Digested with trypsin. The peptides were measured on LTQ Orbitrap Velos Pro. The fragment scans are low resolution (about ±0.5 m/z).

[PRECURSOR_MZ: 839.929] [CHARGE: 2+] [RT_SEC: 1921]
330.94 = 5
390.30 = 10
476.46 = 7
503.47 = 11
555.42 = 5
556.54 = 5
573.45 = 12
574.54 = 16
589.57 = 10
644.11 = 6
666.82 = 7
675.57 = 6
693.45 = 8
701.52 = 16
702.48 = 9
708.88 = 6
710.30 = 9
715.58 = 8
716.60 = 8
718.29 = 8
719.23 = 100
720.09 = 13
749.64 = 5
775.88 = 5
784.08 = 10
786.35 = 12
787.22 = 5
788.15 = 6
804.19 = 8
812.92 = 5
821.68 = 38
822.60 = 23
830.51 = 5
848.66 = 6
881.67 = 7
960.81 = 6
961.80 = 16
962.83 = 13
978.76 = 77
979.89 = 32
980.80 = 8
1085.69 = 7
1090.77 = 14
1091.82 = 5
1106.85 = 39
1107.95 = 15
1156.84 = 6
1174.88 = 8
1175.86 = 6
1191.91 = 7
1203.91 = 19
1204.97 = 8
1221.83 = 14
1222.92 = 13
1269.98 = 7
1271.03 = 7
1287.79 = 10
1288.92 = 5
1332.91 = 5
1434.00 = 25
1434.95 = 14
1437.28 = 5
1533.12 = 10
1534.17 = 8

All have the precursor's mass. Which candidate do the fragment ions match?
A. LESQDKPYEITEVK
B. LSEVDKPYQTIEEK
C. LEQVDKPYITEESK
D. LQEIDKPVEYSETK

LESQDKPYEITEVK, listed as A. Number of matched b and y ions: 16 for A, 3 for B, 2 for C and 5 for D.

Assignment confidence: 99%
Peak identities: y(4) = 476.46; y(5) = 589.57; y(7) = 881.67; y(8) = 978.76; y(9) = 1106.85; y(10) = 1221.83; y(11)^2 = 675.57; y(12)^2 = 719.23; b(5) = 573.45; b(6) = 701.52; b(9) = 1090.77; b(10) = 1203.91; b(12) = 1434.00; b(13) = 1533.12; y(8)-H2O = 960.81; y(11)-NH3 = 1332.91; y(12)-H2O^2 = 710.30; b(5)-H2O = 555.42; b(11)-NH3 = 1287.79; b(8) or y(8)-NH3 = 961.80; b(6)+i = 702.48; y(8)+i = 979.89; b(9)+i = 1091.82; y(9)+i = 1107.95; b(10)+i = 1204.97; y(10)+i = 1222.92; b(11)-NH3+i = 1288.92; b(12)+i = 1434.95; b(13)+i = 1534.17